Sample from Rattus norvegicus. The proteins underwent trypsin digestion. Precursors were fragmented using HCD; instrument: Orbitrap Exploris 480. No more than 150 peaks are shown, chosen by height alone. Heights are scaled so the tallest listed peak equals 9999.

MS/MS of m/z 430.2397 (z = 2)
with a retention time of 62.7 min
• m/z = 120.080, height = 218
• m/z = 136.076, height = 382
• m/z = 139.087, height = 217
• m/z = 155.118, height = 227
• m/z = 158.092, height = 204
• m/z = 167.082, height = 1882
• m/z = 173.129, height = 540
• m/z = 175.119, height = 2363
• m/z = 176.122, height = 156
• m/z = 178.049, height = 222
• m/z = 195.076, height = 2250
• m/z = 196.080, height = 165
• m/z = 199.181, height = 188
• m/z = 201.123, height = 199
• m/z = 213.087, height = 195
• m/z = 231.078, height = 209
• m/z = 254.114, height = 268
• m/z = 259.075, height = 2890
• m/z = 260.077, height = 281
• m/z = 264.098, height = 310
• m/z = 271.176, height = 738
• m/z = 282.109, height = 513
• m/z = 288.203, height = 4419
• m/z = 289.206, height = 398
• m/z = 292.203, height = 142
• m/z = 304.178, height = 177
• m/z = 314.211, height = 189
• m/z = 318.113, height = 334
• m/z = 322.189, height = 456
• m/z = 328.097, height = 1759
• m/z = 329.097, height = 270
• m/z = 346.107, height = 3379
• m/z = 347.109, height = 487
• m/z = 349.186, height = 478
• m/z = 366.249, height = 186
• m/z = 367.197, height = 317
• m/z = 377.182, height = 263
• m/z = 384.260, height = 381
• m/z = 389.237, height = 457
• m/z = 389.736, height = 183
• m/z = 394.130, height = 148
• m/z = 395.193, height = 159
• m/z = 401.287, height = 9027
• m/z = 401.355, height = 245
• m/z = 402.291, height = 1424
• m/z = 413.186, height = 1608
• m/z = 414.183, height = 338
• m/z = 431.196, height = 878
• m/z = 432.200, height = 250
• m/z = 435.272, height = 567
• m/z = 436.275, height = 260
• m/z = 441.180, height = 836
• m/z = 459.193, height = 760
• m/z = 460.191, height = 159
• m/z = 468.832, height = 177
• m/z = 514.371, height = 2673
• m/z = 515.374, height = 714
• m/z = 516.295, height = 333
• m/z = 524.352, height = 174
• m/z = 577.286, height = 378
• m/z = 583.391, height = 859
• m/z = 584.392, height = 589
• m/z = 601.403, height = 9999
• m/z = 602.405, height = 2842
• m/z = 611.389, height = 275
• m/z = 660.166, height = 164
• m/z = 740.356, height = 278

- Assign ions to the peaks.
  y1+ +R = 175.119, y2+ +L = 288.203, y3+ +L = 401.287, y4+ +L = 514.371, y5+ +S = 601.403, b2+ +Q(-nh3)M(ox) = 259.075, b3+ +S = 346.107, b4+ +L = 459.193, y1-NH3+ = 158.092, y2-NH3+ = 271.176, y3-NH3+ = 384.260, y5-H2O+ = 583.391, y5-H2O++ = 292.203, b2-CH4SO+ = 195.076, b3-CH4SO+ = 282.109, b3-H2O+ = 328.097, b4-CH4SO+ = 395.193, b4-H2O+ = 441.180, a2+ = 231.078, a3+ = 318.113, a4+ = 431.196, internal SL-CO = 173.129, internal SL = 201.123, y1+ M+1 = 176.122, b2-CH4SO+ M+1 = 196.080, b2+ M+1 = 260.077, y2+ M+1 = 289.206, b3-H2O+ M+1 = 329.097, b3+ M+1 = 347.109, y3+ M+1 = 402.291, a4+ M+1 = 432.200, y4+ M+1 = 515.374, y5-H2O+ M+1 = 584.392, y5+ M+1 = 602.405

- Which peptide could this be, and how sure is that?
  Q(-nh3)M(ox)SLLLR
Certainty: strong, 90%

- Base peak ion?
  Peak m/z 601.403 -> y5+: the last 5 residues (SLLLR), charge 1+.